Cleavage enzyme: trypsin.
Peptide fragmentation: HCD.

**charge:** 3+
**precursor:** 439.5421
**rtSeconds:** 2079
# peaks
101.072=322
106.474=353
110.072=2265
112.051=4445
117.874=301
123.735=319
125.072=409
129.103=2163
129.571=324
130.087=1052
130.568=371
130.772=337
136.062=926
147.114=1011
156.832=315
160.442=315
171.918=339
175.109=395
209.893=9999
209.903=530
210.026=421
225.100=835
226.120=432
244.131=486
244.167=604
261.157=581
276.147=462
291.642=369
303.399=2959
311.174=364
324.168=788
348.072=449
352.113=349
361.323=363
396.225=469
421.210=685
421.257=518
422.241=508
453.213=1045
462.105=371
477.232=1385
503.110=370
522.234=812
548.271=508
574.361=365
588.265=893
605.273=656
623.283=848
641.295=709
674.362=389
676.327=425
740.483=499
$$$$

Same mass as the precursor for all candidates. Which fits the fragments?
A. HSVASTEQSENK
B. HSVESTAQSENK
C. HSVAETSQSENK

B.

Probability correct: 99%
Matched peaks: imm H at 110.07, y_1-H2O at 129.10, y_4 at 477.23, y_1-NH3 at 130.09, b_4 at 453.21, y_1 at 147.11, y_5-NH3 at 588.27, b_6-H2O at 623.28, b_2 at 225.10, b_5-H2O at 522.23, b_3 at 324.17, b_6 at 641.30, y_2 at 261.16, y_2-NH3 at 244.13, y_6 at 676.33, imm Q at 101.07